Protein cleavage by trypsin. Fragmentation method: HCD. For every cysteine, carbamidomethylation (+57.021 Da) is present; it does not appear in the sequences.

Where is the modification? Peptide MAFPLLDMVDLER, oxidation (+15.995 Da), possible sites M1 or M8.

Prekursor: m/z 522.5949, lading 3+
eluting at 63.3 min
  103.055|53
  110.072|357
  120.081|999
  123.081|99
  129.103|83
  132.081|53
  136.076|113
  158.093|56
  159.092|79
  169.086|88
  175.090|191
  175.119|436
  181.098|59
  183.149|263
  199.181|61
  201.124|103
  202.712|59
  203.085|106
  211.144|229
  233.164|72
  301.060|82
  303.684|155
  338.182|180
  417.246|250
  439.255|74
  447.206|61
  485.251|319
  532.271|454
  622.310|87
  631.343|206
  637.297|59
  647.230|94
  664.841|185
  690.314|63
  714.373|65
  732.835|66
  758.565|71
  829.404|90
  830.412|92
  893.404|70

MAFPLLDM(ox)VDLER, with M8 as the site. The evidence from b2 at 203.085, b4 at 447.206 and y7 at 893.404 fits M8 and not M1.

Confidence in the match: secure, 99%
Marked peaks:
120.081	Imm-F
158.093	y1-17
175.090	a2
175.119	y1
183.149	int(PL-28)
203.085	b2
211.144	int(PL)
417.246	y3
439.255	int(PLLD)
447.206	b4
532.271	y4
631.343	y5
829.404	y7-64
830.412	y7-64 iso1
893.404	y7